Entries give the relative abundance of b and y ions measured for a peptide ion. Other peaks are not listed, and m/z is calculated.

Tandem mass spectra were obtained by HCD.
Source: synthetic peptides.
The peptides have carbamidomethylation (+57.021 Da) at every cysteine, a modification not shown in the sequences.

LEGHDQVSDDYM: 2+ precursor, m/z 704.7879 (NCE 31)
150.058:49.8 y_1
243.134:8.5 b_2
313.122:36.7 y_2
340.654:1.9 b_6++
390.188:2.9 b_7++
433.704:5.6 b_8++
437.214:12.9 b_4
491.217:6.5 b_9++
548.731:21.8 b_10++
552.241:25.9 b_5
680.300:39.7 b_6
779.368:64.4 b_7
866.400:11.4 b_8
981.427:15.9 b_9
1096.454:100.0 b_10
1166.442:2.4 y_10
1259.517:14.8 b_11

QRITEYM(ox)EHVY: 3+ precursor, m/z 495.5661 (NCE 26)
182.081:100.0 y_1
250.153:5.4 b_4++
281.150:9.8 y_2
285.167:8.1 b_2
314.674:11.5 b_5++
347.647:8.1 y_5++
398.251:8.5 b_3
418.208:12.2 y_3
429.179:33.6 y_6++
469.724:4.8 b_7++
499.299:19.9 b_4
547.251:30.3 y_4
602.774:17.8 b_9++
628.341:75.3 b_5
694.286:56.1 y_5
791.405:27.1 b_6
857.350:31.7 y_6
986.392:6.9 y_7

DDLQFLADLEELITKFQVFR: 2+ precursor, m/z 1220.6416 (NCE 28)
175.119:22.7 y_1
231.061:8.0 b_2
322.187:21.9 y_2
344.145:44.4 b_3
421.256:13.6 y_3
472.204:67.4 b_4
549.314:33.8 y_4
619.272:100.0 b_5
696.383:67.0 y_5
732.356:59.8 b_6
761.935:11.3 y_12++
803.393:34.4 b_7
819.448:10.5 y_13++
824.478:33.7 y_6
854.967:23.2 y_14++
911.509:26.6 y_15++
918.420:32.7 b_8
925.525:89.1 y_7
985.043:40.4 y_16++
1031.504:21.8 b_9
1038.609:52.7 y_8
1049.073:19.2 y_17++
1105.615:36.2 y_18++
1151.693:33.9 y_9
1160.547:16.4 b_10
1163.128:17.8 y_19++
1280.736:44.8 y_10
1289.590:14.4 b_11
1402.674:12.2 b_12
1409.779:51.0 y_11
1515.758:4.0 b_13
1522.863:31.8 y_12
1637.890:35.4 y_13
1708.927:33.9 y_14
1822.011:15.1 y_15
1969.079:5.8 y_16

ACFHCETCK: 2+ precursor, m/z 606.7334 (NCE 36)
147.113:56.8 y_1
232.075:82.6 b_2
307.143:48.1 y_2
408.191:35.0 y_3
417.665:37.5 y_6++
491.199:33.1 y_7++
537.234:30.2 y_4
697.264:100.0 y_5
834.323:93.0 y_6
981.392:51.4 y_7

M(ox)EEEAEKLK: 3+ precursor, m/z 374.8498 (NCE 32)
147.113:100.0 y_1
194.650:12.2 y_3++
260.197:82.8 y_2
277.085:12.0 b_2
294.689:34.7 y_5++
359.211:4.9 y_6++
388.292:56.8 y_3
406.128:17.1 b_3
517.334:45.9 y_4
535.170:7.3 b_4
588.372:49.0 y_5
717.414:15.9 y_6

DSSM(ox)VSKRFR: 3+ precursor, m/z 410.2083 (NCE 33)
175.119:35.8 y_1
203.066:18.8 b_2
303.695:9.1 y_4++
322.187:8.9 y_2
347.211:56.8 y_5++
396.746:89.4 y_6++
470.263:41.9 y_7++
513.779:100.0 y_8++
557.295:23.0 y_9++
693.415:9.6 y_5

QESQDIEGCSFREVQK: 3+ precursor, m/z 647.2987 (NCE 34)
147.113:95.5 y_1
258.108:31.1 b_2
275.171:28.5 y_2
345.140:14.2 b_3
374.240:11.3 y_3
527.261:20.2 y_8++
555.772:79.9 y_9++
620.293:100.0 y_10++
659.383:18.1 y_5
676.835:56.4 y_11++
734.348:85.4 y_12++
798.378:9.9 y_13++
806.452:20.3 y_6
841.894:43.9 y_14++
893.484:36.1 y_7
897.392:9.7 b_15++
1053.515:20.2 y_8
1110.536:73.3 y_9
1239.579:51.1 y_10
1352.663:7.9 y_11

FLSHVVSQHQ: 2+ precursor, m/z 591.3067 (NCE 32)
147.076:64.8 y_1
261.160:35.9 b_2
284.135:94.0 y_2
348.192:8.4 b_3
412.194:8.2 y_3
417.714:68.0 y_7++
461.230:87.5 y_8++
485.251:43.4 b_4
499.226:63.9 y_4
517.773:24.7 y_9++
518.272:27.0 b_9++
584.319:65.6 b_5
598.294:100.0 y_5
683.388:36.1 b_6
697.363:90.4 y_6
770.420:15.6 b_7
834.422:30.7 y_7
898.478:39.4 b_8
921.454:68.2 y_8
1034.538:5.0 y_9
1035.537:14.7 b_9

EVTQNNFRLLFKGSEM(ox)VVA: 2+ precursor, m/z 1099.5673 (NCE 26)
229.118:3.2 b_2
435.227:2.8 y_4
572.267:3.0 b_5
708.323:8.5 y_7
774.420:3.5 b_13++
836.418:15.0 y_8
882.457:12.8 b_15++
934.988:6.2 y_16++
955.975:15.1 b_16++
983.487:11.6 y_9
985.512:14.1 y_17++
989.480:7.1 b_8
1005.509:58.0 b_17++
1035.046:6.5 y_18++
1055.043:100.0 b_18++
1096.571:4.2 y_10
1102.564:4.9 b_9
1215.648:31.8 b_10
1362.716:29.2 b_11
1490.811:17.0 b_12

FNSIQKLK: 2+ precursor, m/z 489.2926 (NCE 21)
147.113:27.0 y_1
260.197:12.1 y_2
262.119:62.2 b_2
349.151:13.0 b_3
358.737:8.3 y_6++
388.292:9.1 y_3
415.758:42.4 y_7++
462.235:2.5 b_4
516.350:26.5 y_4
590.293:4.0 b_5
629.434:21.7 y_5
716.466:100.0 y_6
718.388:5.9 b_6
830.509:16.7 y_7
831.472:26.8 b_7

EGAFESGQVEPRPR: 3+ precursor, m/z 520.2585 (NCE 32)
175.119:2.0 y_1
187.071:6.8 b_2
258.108:5.2 b_3
263.166:13.5 y_4++
272.172:2.8 y_2
327.688:1.5 y_5++
377.222:2.5 y_6++
405.177:0.5 b_4
441.251:2.8 y_7++
469.762:22.5 y_8++
513.278:100.0 y_9++
525.326:13.9 y_4
577.799:79.9 y_10++
651.333:37.4 y_11++
654.368:1.5 y_5
686.852:10.6 y_12++
715.363:7.8 y_13++
753.437:1.5 y_6
905.400:0.4 b_9
938.517:0.5 y_8
1025.549:0.4 y_9

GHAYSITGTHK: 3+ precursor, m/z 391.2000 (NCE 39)
147.113:9.2 y_1
195.088:100.0 b_2
266.125:68.3 b_3
272.148:2.8 y_5++
284.172:34.7 y_2
315.156:1.1 b_6++
385.219:7.1 y_3
429.188:11.7 b_4
442.241:18.1 y_4
516.220:19.5 b_5
543.289:22.7 y_5
629.304:1.6 b_6
656.373:1.1 y_6
743.405:1.4 y_7

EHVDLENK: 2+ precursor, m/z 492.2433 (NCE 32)
147.113:88.9 y_1
261.156:100.0 y_2
267.109:98.2 b_2
366.177:45.6 b_3
390.198:17.9 y_3
427.722:68.4 y_7++
481.204:15.1 b_4
503.282:32.5 y_4
594.288:22.3 b_5
618.309:67.7 y_5
717.378:98.9 y_6
723.331:73.7 b_6

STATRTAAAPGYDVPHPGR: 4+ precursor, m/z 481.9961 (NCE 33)
175.119:9.3 y_1
189.087:8.4 b_2
232.140:2.1 y_2
233.630:7.6 y_4++
282.156:17.5 y_5++
329.193:43.8 y_3
331.690:6.4 y_6++
365.517:27.8 y_10+++
389.196:2.9 y_11+++
389.204:2.9 y_7++
466.252:9.2 y_4
470.735:3.2 y_8++
499.246:8.2 y_9++
547.773:19.4 y_10++
563.305:100.0 y_5
579.632:2.6 y_17+++
613.315:2.7 y_18+++
662.373:16.8 y_6
689.358:5.0 b_7
760.395:20.5 b_8
777.400:10.1 y_7
831.432:23.9 b_9
940.464:4.5 y_8
997.485:10.3 y_9